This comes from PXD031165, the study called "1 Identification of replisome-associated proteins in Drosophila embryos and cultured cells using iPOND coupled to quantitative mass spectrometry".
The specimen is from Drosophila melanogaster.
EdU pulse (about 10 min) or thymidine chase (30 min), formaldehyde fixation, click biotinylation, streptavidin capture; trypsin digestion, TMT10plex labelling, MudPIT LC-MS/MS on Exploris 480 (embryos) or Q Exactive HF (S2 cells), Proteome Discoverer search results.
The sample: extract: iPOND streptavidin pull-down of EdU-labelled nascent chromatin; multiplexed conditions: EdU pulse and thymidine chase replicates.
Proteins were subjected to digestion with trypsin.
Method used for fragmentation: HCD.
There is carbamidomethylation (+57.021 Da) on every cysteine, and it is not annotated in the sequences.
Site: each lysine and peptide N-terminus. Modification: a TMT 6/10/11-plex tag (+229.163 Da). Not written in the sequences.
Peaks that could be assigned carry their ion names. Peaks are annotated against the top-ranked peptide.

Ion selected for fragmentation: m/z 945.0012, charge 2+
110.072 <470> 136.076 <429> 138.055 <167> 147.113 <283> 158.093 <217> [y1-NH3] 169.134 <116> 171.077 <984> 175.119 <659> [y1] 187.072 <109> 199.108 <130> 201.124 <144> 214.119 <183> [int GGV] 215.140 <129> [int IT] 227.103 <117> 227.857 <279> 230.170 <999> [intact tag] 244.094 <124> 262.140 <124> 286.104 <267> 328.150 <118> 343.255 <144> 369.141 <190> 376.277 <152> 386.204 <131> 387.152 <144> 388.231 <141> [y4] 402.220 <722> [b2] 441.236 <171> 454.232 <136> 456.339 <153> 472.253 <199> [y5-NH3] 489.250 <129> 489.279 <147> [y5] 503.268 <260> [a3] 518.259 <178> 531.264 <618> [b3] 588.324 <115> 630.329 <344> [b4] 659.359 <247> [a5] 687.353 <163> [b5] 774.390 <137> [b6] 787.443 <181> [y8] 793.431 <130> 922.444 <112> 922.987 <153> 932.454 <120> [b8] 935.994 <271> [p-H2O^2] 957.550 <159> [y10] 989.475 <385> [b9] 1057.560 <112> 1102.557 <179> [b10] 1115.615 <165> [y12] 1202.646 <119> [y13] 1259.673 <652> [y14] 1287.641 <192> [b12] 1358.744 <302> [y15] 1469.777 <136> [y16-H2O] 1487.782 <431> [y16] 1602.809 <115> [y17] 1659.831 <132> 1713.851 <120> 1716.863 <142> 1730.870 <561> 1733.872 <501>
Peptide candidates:
1) GDEVGSGTGIGQITGGVR | 99%
PTMs: only the fixed ones | Error: +1.3 ppm | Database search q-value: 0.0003